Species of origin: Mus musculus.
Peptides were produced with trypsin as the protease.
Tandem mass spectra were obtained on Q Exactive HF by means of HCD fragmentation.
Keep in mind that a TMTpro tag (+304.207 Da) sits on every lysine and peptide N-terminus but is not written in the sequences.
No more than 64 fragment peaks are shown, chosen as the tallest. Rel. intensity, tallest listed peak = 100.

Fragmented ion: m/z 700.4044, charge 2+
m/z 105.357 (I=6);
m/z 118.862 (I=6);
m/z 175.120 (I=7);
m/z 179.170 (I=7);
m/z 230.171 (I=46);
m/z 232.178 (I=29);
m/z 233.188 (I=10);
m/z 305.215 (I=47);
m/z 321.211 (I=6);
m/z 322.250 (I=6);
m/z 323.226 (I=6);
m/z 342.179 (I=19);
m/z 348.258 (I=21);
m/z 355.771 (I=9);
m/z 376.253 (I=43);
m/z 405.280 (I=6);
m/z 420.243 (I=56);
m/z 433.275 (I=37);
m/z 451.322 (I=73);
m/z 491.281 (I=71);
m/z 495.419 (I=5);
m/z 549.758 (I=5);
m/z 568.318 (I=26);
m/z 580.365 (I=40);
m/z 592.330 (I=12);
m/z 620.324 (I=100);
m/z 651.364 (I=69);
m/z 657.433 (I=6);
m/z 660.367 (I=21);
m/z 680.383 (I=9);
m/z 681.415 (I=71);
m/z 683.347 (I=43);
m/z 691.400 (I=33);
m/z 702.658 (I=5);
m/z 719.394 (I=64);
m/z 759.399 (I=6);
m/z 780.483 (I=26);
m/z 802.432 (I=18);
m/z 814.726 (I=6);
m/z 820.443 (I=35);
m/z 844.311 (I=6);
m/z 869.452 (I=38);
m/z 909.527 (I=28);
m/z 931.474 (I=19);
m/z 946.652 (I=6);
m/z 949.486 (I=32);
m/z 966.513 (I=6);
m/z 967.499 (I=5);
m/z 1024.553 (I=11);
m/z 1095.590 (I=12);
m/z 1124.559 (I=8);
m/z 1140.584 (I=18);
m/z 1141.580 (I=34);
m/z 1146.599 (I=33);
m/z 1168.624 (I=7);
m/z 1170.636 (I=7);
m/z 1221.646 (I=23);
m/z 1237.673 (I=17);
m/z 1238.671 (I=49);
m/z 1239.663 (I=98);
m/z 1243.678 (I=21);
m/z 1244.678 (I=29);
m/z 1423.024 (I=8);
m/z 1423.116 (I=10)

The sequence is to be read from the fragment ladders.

The precursor appears at m/z 700.4044 with charge 2+; its neutral mass is 1398.794 Da.

y series read C-terminus first; origin at water plus a proton (19.018):
y1 451.322: +432.304 = K(+304.21)
y2 580.365: +129.043 = E
y3 681.415: +101.050 = T
y4 780.483: +99.068 = V
y5 909.527: +129.044 = E
y6 1024.553: +115.026 = D
Whole peptide (MH+) minus the last y ion: 375.25 = A with the terminal +304.21

From the N-terminus, the b series, with one proton (1.007) as its origin:
b1 376.253: +375.246 = A with the terminal +304.21
b2 491.281: +115.028 = D
b3 620.324: +129.043 = E
b4 719.394: +99.070 = V
b5 820.443: +101.049 = T
b6 949.486: +129.043 = E
From: last b ion; to: whole peptide (MH+ - H2O); difference: 432.30 = K(+304.21)

The matched peptide reads ADEVTEK and has a calculated mass of 1398.785 Da.

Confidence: firm, 99%
Fragment ions: y1 451.32, y2 580.37, y3 681.42, y4 780.48, y5 909.53, y6 1024.55, b1 376.25, b2 491.28, b3 620.32, b4 719.39, b5 820.44, b6 949.49, b5-H2O 802.43, b6-H2O 931.47, a1 348.26, a3 592.33, p-H2O++ 691.40, whole tag 305.22